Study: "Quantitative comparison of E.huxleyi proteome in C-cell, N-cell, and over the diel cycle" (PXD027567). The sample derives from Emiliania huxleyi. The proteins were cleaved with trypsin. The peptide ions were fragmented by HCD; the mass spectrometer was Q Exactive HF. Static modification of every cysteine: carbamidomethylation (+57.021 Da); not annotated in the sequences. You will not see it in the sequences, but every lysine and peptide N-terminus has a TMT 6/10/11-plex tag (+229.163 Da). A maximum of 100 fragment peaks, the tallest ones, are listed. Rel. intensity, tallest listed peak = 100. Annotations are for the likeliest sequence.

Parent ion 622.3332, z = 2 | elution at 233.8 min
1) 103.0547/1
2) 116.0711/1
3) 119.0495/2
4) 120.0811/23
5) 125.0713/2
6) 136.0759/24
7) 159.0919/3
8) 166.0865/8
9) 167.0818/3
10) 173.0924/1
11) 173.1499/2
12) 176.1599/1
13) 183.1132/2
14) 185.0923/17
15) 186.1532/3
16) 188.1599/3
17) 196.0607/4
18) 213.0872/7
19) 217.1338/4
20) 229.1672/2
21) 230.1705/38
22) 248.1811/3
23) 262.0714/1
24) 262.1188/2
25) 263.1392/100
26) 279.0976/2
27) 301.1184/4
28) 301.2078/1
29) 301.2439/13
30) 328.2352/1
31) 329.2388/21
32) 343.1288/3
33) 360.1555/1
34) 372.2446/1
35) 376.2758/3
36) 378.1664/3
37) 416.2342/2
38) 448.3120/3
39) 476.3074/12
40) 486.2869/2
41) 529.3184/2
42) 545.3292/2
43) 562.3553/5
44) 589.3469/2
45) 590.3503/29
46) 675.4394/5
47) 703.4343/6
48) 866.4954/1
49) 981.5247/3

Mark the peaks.
imm(F) 120.0811
imm(Y) 136.0759
y(1) 166.0865
DP-CO internal 185.0923
DP internal 213.0872
tag ion 230.1705
FN internal 262.1188
y(2) 263.1392
YD internal 279.0976
a(1) 301.2439
b(1) 329.2388
y(3)-H2O 360.1555
y(3) 378.1664
a(2) 448.3120
b(2) 476.3074
a(3) 562.3553
b(3) 590.3503
a(4) 675.4394
b(4) 703.4343
b(5) 866.4954
b(6) 981.5247

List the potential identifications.
VFNLYDPF 0.99

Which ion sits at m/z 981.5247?
Ion b(6) is the peak at m/z 981.5247: the first 6 residues (VFNLYD), charge 1+.

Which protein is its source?
Light harvesting protein (Lhcf19_1, R1DNR0), residues 177 to 184; number of other genes with the same peptide: 1.

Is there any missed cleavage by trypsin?
Missed sites: 0.